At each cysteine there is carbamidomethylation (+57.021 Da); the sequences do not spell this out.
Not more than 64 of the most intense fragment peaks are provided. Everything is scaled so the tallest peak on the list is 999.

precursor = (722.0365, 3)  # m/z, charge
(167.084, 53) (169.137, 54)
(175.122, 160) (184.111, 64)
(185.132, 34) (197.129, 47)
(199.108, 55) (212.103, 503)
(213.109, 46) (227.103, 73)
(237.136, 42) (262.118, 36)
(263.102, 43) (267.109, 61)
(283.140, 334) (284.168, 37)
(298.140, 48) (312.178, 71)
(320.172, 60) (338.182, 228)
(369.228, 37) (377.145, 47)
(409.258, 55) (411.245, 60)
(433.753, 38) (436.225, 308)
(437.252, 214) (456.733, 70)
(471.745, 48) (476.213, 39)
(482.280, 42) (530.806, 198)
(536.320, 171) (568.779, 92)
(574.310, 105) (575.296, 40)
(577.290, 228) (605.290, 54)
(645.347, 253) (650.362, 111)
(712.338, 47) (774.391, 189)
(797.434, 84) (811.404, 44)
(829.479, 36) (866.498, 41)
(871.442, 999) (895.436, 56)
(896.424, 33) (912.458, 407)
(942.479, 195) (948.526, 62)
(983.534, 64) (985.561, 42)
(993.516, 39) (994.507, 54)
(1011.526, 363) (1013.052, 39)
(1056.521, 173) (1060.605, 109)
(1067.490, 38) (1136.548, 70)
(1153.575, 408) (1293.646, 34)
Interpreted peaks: y1+ 175.12; y2+ 312.18; y3+ 411.25; y4+ 574.31; y5+ 645.35; y6+ 774.39; y7+ 871.44; y7++ 436.23; y8+ 942.48; y8++ 471.75; y9+ 1056.52; y10+ 1153.58; y10++ 577.29; b3+ 338.18; b4+ 437.25; b5+ 536.32; b6+ 650.36; b7+ 797.43; b8+ 912.46; b8++ 456.73; b9+ 1011.53; y10-NH3+ 1136.55; y10-NH3++ 568.78; b3-H2O+ 320.17; b8-NH3+ 895.44; b9-H2O+ 993.52; b9-NH3+ 994.51; a4+ 409.26; a9+ 983.53; int VP 197.13; int PE-CO 199.11; int PN 212.10; int PE 227.10; int HV 237.14; int NF 262.12; int FD 263.10; int PNA 283.14; int APE 298.14; int NFD 377.15; int VNFD 476.21
Ranked matches: {"LSHVVNFDVPNAPEAYVHR": "confident, 99%"}
Molecular formula: C98H146N28O28
Calculated monoisotopic mass: 2163.0861 Da
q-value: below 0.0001
From protein: DEAD-box ATP-dependent RNA helicase RhpA (deaD, Q1D5I0)

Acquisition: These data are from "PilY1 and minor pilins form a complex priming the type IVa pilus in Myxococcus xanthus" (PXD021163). Taxon: Myxococcus xanthus DK 1622. Sample conditions: strain: DK1622 derivative. Digest: trypsin. The instrument was Q Exactive.